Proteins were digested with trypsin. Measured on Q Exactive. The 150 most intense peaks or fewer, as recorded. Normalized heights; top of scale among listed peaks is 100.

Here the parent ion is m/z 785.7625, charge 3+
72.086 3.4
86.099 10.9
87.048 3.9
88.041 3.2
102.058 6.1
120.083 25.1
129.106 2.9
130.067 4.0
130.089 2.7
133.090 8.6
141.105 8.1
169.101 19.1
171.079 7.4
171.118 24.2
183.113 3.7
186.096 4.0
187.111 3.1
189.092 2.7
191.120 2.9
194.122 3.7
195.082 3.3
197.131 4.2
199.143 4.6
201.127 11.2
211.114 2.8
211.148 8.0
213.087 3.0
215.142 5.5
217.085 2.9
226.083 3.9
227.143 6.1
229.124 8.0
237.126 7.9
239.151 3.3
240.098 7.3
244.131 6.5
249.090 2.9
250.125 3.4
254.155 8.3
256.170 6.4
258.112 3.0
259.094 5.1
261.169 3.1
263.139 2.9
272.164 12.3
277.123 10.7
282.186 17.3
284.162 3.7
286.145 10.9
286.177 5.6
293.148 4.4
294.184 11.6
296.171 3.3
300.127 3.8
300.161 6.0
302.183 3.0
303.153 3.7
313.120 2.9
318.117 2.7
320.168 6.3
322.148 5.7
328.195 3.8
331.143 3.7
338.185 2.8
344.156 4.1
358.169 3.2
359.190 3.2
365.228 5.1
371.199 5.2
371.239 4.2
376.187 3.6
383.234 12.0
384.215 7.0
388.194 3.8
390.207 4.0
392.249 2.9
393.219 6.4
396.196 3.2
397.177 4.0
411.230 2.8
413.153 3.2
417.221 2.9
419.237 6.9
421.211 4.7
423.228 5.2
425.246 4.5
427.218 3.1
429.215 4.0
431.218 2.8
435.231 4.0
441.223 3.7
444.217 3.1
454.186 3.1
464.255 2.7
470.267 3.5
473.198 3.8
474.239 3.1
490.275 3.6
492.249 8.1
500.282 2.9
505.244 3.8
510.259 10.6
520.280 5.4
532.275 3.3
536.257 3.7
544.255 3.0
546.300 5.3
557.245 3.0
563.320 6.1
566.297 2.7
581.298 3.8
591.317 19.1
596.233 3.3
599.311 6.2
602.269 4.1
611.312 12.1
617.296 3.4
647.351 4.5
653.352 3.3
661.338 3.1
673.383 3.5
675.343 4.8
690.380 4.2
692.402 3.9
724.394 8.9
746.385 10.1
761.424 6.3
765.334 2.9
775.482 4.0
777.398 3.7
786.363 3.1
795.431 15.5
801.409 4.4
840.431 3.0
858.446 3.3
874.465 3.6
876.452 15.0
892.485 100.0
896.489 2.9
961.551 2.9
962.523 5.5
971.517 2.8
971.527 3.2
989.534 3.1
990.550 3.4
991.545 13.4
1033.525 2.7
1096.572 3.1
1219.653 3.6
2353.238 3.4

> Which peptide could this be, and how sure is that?
VATYGVVADLFEVVPALTSEFK
Estimated confidence: 0.99
Alternative assignments: none

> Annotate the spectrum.
86.099 imm(L/I); 88.041 imm(D); 102.058 imm(E); 120.083 imm(F); 129.106 y1-H2O; 130.089 y1-NH3; 141.105 int PA-CO; 169.101 int PA; 171.079 int TS-H2O; 171.118 int VA; 189.092 int TS; 197.131 int VP; 199.143 int VV; 201.127 int DL-CO; 215.142 int LT; 217.085 int SE; 229.124 int DL; 254.155 b3-H2O; 256.170 int GVV; 272.164 b3; 277.123 int FE; 282.186 int PAL; 286.145 int VAD; 286.177 int ALT; 294.184 y2; 300.161 int ADL; 320.168 int YGV; 328.195 int EVV; 376.187 int DLF; 383.234 int PALT; 390.207 int LFE; 417.221 b4-H2O; 419.237 int YGVV; 421.211 int TYGV; 423.228 y3; 425.246 int EVVP; 431.218 int LTSE; 435.231 b4; 464.255 a5; 470.267 int PALTS; 474.239 b5-H2O; 492.249 b5; 510.259 y4; 563.320 a6; 591.317 b6; 599.311 int PALTSE; 611.312 y5; 690.380 b7; 724.394 y6; 761.424 b8; 795.431 y7; 858.446 b9-H2O; 874.465 y8-H2O; 876.452 b9; 892.485 y8; 961.551 a10; 971.527 b10-H2O; 989.534 b10; 990.550 b10 isotope; 991.545 y9; 1219.653 y11